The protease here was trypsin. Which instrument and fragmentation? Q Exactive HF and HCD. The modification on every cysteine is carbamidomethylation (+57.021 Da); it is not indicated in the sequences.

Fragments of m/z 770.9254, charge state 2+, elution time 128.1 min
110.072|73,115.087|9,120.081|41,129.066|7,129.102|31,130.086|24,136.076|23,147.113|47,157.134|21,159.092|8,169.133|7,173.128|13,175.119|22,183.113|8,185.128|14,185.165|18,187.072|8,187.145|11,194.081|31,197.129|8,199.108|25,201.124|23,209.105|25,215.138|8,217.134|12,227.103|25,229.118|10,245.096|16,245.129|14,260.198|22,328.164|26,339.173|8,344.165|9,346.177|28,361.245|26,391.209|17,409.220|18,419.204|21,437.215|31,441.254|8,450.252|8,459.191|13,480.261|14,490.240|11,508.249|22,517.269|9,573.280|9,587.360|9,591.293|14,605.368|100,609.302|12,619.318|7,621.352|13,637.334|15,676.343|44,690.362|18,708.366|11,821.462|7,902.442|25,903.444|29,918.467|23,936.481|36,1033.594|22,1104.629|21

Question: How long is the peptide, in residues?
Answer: 14 residues long.

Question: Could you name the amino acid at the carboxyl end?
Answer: K, lysine.

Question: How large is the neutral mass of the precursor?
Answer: 1539.836 Da, obtained as 2 × (m/z − 1.00728).

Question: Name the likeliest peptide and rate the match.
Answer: EGIHATVIDPFTIK - very strong, 99%

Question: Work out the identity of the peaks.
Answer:
y1	147.113
y2	260.198
y3	361.245
y5	605.368
y9	1033.594
y10	1104.629
y11^2+	621.352
b2	187.072
b4	437.215
b5	508.249
b6	609.302
b7	708.366
b8	821.462
b9	936.481
b10^2+	517.269
y1-H2O	129.102
y1-NH3	130.086
y5-H2O	587.360
b4-H2O	419.204
b5-H2O	490.240
b6-H2O	591.293
b7-H2O	690.362
b9-H2O	918.467
a4	409.220
a5	480.261
internal TV-CO	173.128
internal TV-H2O	183.113
internal TI-CO	187.145
internal TI-H2O	197.129
internal TV	201.124
internal HA	209.105
internal TI	215.138
internal PF-CO	217.134
internal ID	229.118
internal PF	245.129
internal PFT-H2O	328.164
internal PFT	346.177
imm. H	110.072
imm. F	120.081

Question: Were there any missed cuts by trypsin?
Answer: No missed sites.

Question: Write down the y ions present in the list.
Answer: y1, y2, y3, y5, y9, y10 and y11.

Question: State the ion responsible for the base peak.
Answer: You are looking at y5 at m/z 605.368, which corresponds to the last 5 residues (PFTIK), charge 1+.